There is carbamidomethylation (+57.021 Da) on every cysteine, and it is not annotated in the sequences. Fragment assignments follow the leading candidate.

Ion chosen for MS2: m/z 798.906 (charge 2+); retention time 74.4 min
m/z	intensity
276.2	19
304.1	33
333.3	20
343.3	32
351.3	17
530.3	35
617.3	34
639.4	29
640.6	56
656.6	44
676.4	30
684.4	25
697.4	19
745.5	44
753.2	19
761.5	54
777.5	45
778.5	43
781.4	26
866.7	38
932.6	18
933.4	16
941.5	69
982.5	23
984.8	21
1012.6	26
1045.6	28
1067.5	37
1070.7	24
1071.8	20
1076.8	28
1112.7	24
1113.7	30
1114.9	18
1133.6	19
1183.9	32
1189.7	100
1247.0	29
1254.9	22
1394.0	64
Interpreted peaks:
y3	351.3
y8	941.5
y9	1112.7
y10	1183.9
y11	1254.9
b3	343.3
b6	656.6
b9	1076.8
b10	1189.7
b11	1247.0
b12	1394.0
y3-H2O	333.3
b6-NH3	639.4
Proposed peptide: NDIAAK(+43.01)YKELGFQG (0.90)
Intensity explained: 39%; Cleavages seen: 8 of 13; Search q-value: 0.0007; Measured neutral mass: 1595.797 Da; Stretches of unproven order: N1-I3, Y7-E9, Q13-G14

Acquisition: In terms of species, the sample is from Mus musculus. Recorded for this sample: strain: C57BL/6J; material: soleus muscle; treatment: spaceflight. The protein sample was treated with trypsin for digestion. MS used: LTQ Orbitrap Elite. MS2 resolution: low (0.5 m/z tolerance).